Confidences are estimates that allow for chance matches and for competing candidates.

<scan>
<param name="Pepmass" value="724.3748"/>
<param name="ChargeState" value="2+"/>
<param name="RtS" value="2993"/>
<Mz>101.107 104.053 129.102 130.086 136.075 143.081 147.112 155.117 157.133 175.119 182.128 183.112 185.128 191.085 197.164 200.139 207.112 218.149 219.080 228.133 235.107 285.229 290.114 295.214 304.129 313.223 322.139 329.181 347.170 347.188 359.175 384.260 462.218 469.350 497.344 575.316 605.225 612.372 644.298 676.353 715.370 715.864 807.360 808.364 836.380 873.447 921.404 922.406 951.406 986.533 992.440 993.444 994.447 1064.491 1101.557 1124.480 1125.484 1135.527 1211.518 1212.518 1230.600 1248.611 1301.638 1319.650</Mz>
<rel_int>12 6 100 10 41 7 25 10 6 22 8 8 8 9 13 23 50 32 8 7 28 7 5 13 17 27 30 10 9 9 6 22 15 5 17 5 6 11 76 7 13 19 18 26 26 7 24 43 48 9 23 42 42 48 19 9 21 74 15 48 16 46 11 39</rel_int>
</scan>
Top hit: KAIALDC(+57.02)TIDEAK [confident, 99%]
Chemical formula: C61H106N16O22S | Calculated mass: 1446.7388 Da | Error: -2.6 ppm | Neutral mass: 1446.735 Da
Peak identities:
m/z 101.107: a1
m/z 129.102: y1-H2O
m/z 130.086: y1-NH3
m/z 147.112: y1
m/z 157.133: internal AI-CO
m/z 182.128: b2-H2O
m/z 183.112: b2-NH3
m/z 185.128: internal AI
m/z 200.139: b2
m/z 218.149: y2
m/z 285.229: a3
m/z 295.214: b3-H2O
m/z 313.223: b3
m/z 329.181: y3-H2O
m/z 347.188: y3
m/z 384.260: b4
m/z 462.218: y4
m/z 469.350: a5
m/z 497.344: b5
m/z 612.372: b6
m/z 676.353: y6
m/z 715.370: prec-H2O 2+
m/z 715.864: prec-NH3 2+
m/z 836.380: y7
m/z 873.447: b8
m/z 951.406: y8
m/z 986.533: b9
m/z 1064.491: y9
m/z 1101.557: b10
m/z 1135.527: y10
m/z 1230.600: b11
m/z 1248.611: y11
m/z 1301.638: b12
m/z 1319.650: y12
Further peaks fit a co-eluting peptide: AYSMANYPAEGDR [z=2] - y1 175.119, b2 235.107, b3 322.139, y6 644.298, y7 807.360, y8 921.404, y9 992.440

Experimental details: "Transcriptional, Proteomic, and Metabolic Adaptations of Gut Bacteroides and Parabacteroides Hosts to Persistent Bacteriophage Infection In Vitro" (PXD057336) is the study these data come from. Proteolysis was carried out with trypsin. For these measurements the instrument was Orbitrap Exploris 480 and fragmentation was done by HCD.